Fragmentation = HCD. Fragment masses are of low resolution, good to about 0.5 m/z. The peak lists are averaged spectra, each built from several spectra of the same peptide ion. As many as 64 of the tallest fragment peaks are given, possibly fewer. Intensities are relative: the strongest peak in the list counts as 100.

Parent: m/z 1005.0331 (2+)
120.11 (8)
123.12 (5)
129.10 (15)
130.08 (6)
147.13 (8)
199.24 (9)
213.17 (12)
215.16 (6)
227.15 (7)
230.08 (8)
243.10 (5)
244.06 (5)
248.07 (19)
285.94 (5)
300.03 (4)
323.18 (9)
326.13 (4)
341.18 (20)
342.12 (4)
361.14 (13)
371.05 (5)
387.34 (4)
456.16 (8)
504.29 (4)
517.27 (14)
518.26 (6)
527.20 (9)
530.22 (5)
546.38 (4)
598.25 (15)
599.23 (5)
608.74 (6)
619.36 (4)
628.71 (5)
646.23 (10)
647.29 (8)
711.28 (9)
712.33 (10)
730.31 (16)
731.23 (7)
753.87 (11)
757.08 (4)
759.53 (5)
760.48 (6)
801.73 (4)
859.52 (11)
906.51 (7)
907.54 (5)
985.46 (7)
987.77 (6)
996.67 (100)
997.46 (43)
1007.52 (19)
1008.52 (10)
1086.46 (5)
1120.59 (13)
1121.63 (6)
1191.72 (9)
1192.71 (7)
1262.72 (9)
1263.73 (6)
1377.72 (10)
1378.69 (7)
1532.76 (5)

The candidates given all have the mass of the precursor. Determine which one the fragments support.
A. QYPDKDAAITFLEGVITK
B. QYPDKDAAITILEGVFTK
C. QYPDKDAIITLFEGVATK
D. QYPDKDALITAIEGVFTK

Answer: A (QYPDKDAAITFLEGVITK).

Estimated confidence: high
Fragment matches: [(248.07, "y2"), (1007.52, "y9"), (730.31, "b6-NH3"), (129.10, "y1-H2O"), (517.27, "y5"), (361.14, "y3 or a3"), (1120.59, "y10"), (753.87, "y14++"), (859.52, "y16++"), (1008.52, "y9 iso1"), (1377.72, "y13"), (646.23, "y6"), (1262.72, "y12"), (1191.72, "y11"), (120.11, "F immonium"), (147.13, "y1"), (230.08, "y2-H2O"), (1378.69, "y13 iso1"), (906.51, "y8"), (985.46, "b9-NH3"), (731.23, "b6-NH3 iso1"), (1192.71, "y11 iso1"), (518.26, "y5 iso1"), (1263.73, "y12 iso1"), (1121.63, "y10 iso1"), (759.53, "y7"), (907.54, "y8 iso1"), (371.05, "b3-H2O"), (1086.46, "b10-NH3"), (1532.76, "b14-NH3")]